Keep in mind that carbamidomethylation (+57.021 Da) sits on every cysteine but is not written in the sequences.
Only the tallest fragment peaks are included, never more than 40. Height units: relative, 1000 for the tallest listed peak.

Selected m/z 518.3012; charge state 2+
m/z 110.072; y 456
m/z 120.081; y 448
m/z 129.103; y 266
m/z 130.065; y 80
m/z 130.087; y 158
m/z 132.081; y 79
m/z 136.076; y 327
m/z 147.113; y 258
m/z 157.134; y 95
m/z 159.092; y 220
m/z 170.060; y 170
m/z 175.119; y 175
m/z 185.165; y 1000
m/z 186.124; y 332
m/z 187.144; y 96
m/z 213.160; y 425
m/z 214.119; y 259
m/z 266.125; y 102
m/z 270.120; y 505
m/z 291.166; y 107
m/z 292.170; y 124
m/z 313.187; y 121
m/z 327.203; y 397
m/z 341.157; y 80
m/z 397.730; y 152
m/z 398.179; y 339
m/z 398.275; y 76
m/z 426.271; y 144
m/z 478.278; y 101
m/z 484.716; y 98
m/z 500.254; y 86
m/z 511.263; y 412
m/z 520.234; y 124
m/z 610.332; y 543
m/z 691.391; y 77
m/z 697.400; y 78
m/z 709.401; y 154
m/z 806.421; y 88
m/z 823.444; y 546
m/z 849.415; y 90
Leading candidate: LVNVVLGAHN [very strong]
Mods: none
Monoisotopic mass: 1034.5873 Da
Explained intensity: 64%
Backbone bonds with an ion: 7 of 9
Source protein: Myeloblastin (PRTN3, P24158)
Residues: 80-89
Taxon: Homo sapiens
Precursor neutral mass: 1034.588 Da
Order taken from the database: L1-V2, H9-N10
Ions assigned:
m/z 110.072; y 456; label immonium H
m/z 120.081; y 448; label none
m/z 129.103; y 266; label none
m/z 130.065; y 80; label none
m/z 130.087; y 158; label none
m/z 132.081; y 79; label none
m/z 136.076; y 327; label none
m/z 147.113; y 258; label none
m/z 157.134; y 95; label none
m/z 159.092; y 220; label none
m/z 170.060; y 170; label none
m/z 175.119; y 175; label none
m/z 185.165; y 1000; label a2
m/z 186.124; y 332; label int. VN-CO
m/z 187.144; y 96; label none
m/z 213.160; y 425; label b2
m/z 214.119; y 259; label int. VN
m/z 266.125; y 102; label int. GAH
m/z 270.120; y 505; label y2
m/z 291.166; y 107; label none
m/z 292.170; y 124; label none
m/z 313.187; y 121; label int. VNV
m/z 327.203; y 397; label b3
m/z 341.157; y 80; label y3
m/z 397.730; y 152; label none
m/z 398.179; y 339; label y4
m/z 398.275; y 76; label a4
m/z 426.271; y 144; label b4
m/z 478.278; y 101; label none
m/z 484.716; y 98; label none
m/z 500.254; y 86; label none
m/z 511.263; y 412; label y5
m/z 520.234; y 124; label none
m/z 610.332; y 543; label y6
m/z 691.391; y 77; label none
m/z 697.400; y 78; label none
m/z 709.401; y 154; label y7
m/z 806.421; y 88; label y8-NH3
m/z 823.444; y 546; label y8
m/z 849.415; y 90; label none

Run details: This sample is of Homo sapiens origin. Conditions of this sample: material: saliva; clinical group: healthy; fraction: 7. Fragmentation mode: HCD.